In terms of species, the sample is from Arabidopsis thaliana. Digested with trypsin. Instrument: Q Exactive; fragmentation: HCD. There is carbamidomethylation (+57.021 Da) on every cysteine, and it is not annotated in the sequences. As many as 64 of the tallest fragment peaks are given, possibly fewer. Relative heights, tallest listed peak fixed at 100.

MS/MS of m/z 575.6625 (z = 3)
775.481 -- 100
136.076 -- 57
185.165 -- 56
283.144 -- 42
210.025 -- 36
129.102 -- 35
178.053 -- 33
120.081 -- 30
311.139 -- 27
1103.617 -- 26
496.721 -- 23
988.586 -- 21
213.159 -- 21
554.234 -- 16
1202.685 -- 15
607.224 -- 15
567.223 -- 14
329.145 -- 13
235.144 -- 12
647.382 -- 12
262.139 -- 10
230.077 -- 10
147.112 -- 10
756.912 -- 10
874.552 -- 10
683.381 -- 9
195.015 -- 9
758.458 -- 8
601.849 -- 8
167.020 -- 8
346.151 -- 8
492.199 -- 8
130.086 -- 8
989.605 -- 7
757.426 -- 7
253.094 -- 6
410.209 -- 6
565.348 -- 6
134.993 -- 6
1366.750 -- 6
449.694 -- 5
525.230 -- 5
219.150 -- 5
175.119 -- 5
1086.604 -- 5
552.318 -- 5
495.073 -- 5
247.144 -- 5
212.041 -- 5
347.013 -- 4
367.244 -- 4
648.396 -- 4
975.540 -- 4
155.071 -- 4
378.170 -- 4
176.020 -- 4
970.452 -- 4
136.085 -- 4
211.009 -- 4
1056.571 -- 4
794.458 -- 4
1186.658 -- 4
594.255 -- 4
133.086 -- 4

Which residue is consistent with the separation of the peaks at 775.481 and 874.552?
Observed 99.071, residue mass 99.068, matched to valine (V).

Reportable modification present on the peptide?
None to report.

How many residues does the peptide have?
Residues: 14.

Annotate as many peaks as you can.
147.112 (y1), 565.348 (y4), 775.481 (y6), 874.552 (y7), 988.586 (y8), 1103.617 (y9), 552.318 (y9++), 1202.685 (y10), 601.849 (y10++), 683.381 (y11++), 756.912 (y12++), 213.159 (b2), 129.102 (y1-H2O), 130.086 (y1-NH3), 758.458 (y6-NH3), 1086.604 (y9-NH3), 185.165 (a2), 219.150 (internal VF-CO), 230.077 (internal DN), 247.144 (internal VF), 283.144 (internal FY-CO), 311.139 (internal FY), 329.145 (internal VDN), 367.244 (internal PIR), 410.209 (internal VFY), 525.230 (internal FYVD), 120.081 (Imm-F), 136.076 (Imm-Y)

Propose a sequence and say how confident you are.
IVFYVDNVPIRVYK
Match confidence: 0.99
Also possible: none

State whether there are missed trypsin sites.
1 in total, after R11.